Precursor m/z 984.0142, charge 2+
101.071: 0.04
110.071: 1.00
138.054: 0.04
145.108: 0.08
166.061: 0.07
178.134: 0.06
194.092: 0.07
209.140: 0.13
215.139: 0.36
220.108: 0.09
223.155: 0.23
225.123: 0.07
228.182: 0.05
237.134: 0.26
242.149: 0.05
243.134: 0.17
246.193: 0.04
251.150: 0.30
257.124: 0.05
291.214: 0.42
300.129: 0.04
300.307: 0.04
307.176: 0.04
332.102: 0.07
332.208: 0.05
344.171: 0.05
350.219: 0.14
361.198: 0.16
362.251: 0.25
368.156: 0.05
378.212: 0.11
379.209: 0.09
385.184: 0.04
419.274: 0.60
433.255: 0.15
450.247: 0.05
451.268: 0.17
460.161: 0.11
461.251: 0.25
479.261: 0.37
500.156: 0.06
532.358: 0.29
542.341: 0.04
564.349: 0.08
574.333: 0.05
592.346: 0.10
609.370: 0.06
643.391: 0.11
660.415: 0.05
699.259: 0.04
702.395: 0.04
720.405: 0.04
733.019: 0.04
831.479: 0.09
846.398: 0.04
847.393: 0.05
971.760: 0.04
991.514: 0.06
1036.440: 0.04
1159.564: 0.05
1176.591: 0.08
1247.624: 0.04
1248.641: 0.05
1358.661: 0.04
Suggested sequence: EIVHIQAGQC(+57.02)GNQIGAK(+144.10) (toss-up); EIVHLQAGQC(+57.02)GNQIGAK(+144.10) (toss-up)
Peak labels, assuming the first: imm(Q) 101.07 | imm(H) 110.07 | tag ion 145.11 | int(VH-CO) 209.14 | a2 215.14 | int(HI-CO) 223.16 | b2-H2O 225.12 | int(VH) 237.13 | int(IQ) 242.15 | b2 243.13 | int(HI) 251.15 | int(QAG) 257.12 | y1 291.21 | int(GNQ) 300.13 | int(C(+57.02)GN) 332.10 | int(IVH) 350.22 | y2 362.25 | int(HIQ) 379.21 | int(QAGQ) 385.18 | y3 419.27 | int(HIQA) 450.25 | a4 451.27 | int(QC(+57.02)GN) 460.16 | b4-H2O 461.25 | b4 479.26 | y4 532.36 | a5 564.35 | b5-H2O 574.33 | b5 592.35 | y5-NH3 643.39 | y5 660.42 | b6-H2O 702.40 | b6 720.41 | y7 831.48 | y8 991.51 | y10-NH3 1159.56 | y10 1176.59 | y11 1247.62 | y12-NH3 1358.66

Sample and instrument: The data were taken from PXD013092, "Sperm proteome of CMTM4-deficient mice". The sample was sourced from Mus musculus. Digestion was done with trypsin. The measurements were made on Q Exactive.